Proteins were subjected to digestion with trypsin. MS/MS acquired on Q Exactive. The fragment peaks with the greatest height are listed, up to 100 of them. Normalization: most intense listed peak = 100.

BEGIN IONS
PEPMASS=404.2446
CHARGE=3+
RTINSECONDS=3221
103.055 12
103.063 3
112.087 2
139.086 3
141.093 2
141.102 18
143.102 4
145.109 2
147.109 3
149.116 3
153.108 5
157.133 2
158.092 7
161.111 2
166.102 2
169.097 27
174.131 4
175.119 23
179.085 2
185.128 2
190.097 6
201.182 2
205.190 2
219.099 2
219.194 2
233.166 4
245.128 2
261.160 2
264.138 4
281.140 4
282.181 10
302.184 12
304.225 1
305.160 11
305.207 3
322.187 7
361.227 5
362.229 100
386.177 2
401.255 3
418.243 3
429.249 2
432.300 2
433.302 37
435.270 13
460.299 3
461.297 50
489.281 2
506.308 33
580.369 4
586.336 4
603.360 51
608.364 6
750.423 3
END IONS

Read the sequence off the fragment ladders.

The neutral mass of the precursor (m/z 404.2446, 3+) is 1209.712 Da.

y-ion series, C-terminus onward, starting at 19.018 (water plus a proton):
y1 175.119: +156.101 = R
y2 322.187: +147.068 = F
y3 435.270: +113.083 = L/I
y4 506.308: +71.038 = A
y5 603.360: +97.052 = P
y6 750.423: +147.063 = F
From the end of the y ladder to the whole peptide (MH+): 460.30 = a gap (could be R, or G + V, after taking off the terminal +304.21, in either order)

b-ion ladder, read starting at the N-terminus, from a single proton (1.007):
b1 362.229: +361.222 = G with the terminal +304.21
b2 461.297: +99.068 = V
b3 608.364: +147.067 = F

Record: peptide (itraq8)-GVFPALFR, matched; mass 1209.718 Da, calculated. The steps do not tell L from I, so the letters chosen there are not shown by the ladders.

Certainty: confident, 99%
Fragment matches:
175.119,y1
322.187,y2
435.270,y3
506.308,y4
603.360,y5
302.184,y5^2+
750.423,y6
362.229,b1
461.297,b2
608.364,b3
158.092,y1-NH3
305.160,y2-NH3
418.243,y3-NH3
489.281,y4-NH3
586.336,y5-NH3
433.302,a2
580.369,a3
141.102,internal-PA-CO
157.133,internal-AL-CO
169.097,internal-PA
185.128,internal-AL
233.166,internal-LF-CO
245.128,internal-FP
261.160,internal-LF
282.181,internal-PAL
429.249,internal-FPAL
112.087,R-NH3 immonium